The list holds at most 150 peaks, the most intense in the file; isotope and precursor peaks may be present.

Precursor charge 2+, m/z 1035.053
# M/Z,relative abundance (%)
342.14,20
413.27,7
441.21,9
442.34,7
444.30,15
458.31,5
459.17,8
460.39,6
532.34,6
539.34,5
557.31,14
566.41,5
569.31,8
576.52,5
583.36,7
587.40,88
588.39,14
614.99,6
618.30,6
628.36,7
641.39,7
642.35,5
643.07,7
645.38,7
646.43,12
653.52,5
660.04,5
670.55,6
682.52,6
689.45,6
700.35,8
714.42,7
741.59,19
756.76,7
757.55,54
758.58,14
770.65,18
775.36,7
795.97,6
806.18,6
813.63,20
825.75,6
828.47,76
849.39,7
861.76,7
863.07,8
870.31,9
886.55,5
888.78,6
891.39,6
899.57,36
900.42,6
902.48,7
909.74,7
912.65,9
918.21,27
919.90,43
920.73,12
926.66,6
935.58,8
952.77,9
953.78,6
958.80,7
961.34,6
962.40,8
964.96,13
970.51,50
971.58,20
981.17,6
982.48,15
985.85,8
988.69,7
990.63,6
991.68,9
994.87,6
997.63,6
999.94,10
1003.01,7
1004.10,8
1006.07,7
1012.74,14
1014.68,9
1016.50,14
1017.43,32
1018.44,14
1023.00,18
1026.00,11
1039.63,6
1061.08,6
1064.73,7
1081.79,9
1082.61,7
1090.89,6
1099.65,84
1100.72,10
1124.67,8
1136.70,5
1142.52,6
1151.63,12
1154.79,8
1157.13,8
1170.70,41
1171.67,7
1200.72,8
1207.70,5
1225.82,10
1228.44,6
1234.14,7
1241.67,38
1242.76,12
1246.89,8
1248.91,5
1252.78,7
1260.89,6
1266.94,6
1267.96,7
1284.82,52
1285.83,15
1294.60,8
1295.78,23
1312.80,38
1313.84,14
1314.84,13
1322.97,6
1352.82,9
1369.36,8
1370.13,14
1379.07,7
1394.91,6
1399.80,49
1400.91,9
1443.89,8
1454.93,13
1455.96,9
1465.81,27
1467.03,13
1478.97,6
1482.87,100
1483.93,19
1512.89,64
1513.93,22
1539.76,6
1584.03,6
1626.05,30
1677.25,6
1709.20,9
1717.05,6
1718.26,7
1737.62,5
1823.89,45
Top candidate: MVNVILDK[Carbamidomethyl]EAAAGLPEDVK (toss-up); or MVNVILDKE[Carbamidomethyl]AAAGLPEDVK (long shot)
The peaks do not settle the modification site.
Measured neutral mass: 2068.091 Da
Matched peaks, taking the likeliest candidate: 587.40 y5, 757.55 y7, 828.47 y8, 899.57 y9, 970.51 y10, 1099.65 y11, 1284.82 y12, 1399.80 y13, 1512.89 y14, 1626.05 y15, 813.63 y15^2+, 863.07 y16^2+, 919.90 y17^2+, 444.30 b4, 557.31 b5, 670.55 b6, 1170.70 b10, 1241.67 b11, 1312.80 b12, 1482.87 b14, 1823.89 b17, 912.65 b17^2+, 569.31 y5-H2O, 682.52 y6-H2O, 539.34 b5-H2O, 653.52 b6-NH3, 1295.78 b12-NH3, 1352.82 b13-NH3, 1465.81 b14-NH3, 1454.93 a14, 1026.00 precursor-H2O^2+, 588.39 y5 M+1, 758.58 y7 M+1, 900.42 y9 M+1, 971.58 y10 M+1, 1100.72 y11 M+1, 1171.67 b10 M+1, 1242.76 b11 M+1, 1285.83 y12 M+1, 1313.84 b12 M+1, 1400.91 y13 M+1, 1483.93 b14 M+1, 1513.93 y14 M+1

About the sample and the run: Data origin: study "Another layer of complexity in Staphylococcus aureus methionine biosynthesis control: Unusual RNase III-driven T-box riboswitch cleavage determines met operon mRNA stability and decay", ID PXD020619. The sample under study is from Staphylococcus aureus subsp. aureus str. Newman. Conditions of this sample: strain: Newman; material: cells; medium: chemically defined medium without methionine; treatment: methionine addition after methionine deprivation; dose: 10 mM methionine; time: 240 min after methionine addition; method: Orbitrap Elite, label-free. Proteolytic enzyme: trypsin. Fragmentation by CID. Expect fragment mass errors of up to 0.5 m/z.